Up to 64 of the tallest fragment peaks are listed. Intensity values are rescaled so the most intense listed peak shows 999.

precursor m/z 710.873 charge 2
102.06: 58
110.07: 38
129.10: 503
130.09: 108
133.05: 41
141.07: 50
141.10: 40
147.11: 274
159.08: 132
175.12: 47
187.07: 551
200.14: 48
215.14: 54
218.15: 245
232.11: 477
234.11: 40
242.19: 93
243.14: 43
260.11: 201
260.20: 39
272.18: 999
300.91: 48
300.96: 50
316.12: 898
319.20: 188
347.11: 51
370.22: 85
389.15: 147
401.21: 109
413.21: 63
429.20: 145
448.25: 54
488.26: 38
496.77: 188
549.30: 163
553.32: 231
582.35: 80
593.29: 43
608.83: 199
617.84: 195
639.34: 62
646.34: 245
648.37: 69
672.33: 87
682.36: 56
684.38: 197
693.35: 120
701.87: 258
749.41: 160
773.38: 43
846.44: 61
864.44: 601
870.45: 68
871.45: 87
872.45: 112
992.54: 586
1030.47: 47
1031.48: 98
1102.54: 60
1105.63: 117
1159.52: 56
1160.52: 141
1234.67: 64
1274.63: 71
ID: GEEIKDTVTETAK, firm
Molecular formula: C59H101N15O25 | Calculated mass: 1419.7093 Da | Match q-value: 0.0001 | Organism: Carnobacterium maltaromaticum | Measured neutral mass: 1419.731 Da
Marked peaks:
147.11 y1
218.15 y2
319.20 y3
448.25 y4
549.30 y5
648.37 y6
749.41 y7
864.44 y8
992.54 y9
496.77 y9(2+)
1105.63 y10
553.32 y10(2+)
1234.67 y11
617.84 y11(2+)
682.36 y12(2+)
187.07 b2
316.12 b3
429.20 b4
672.33 b6
773.38 b7
872.45 b8
1102.54 b10
1274.63 b12
129.10 y1-18
130.09 y1-17
200.14 y2-18
846.44 y8-18
488.26 y9-17(2+)
608.83 y11-18(2+)
593.29 b11-18(2+)
159.08 a2
401.21 a4
701.87 prec-18(2+)
215.14 int EI-28
242.19 int IK
243.14 int EI
102.06 E immonium
Another precursor seems to contribute: C[Carbamidomethyl]VEC[Carbamidomethyl]GEPVTDPR [z=2] - y1 175.12, b2 260.11, y2 272.18, b3 389.15, y6 684.38, y8 870.45, y9 1030.47, y10 1159.52

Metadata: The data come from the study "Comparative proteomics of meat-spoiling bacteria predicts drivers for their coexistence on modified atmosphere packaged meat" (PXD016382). Conditions of this sample: material: bacterial cells; medium: meat simulation medium; time: exponential growth phase. For digestion, trypsin was used. Acquisition details: instrument Q Exactive HF-X, fragmentation HCD.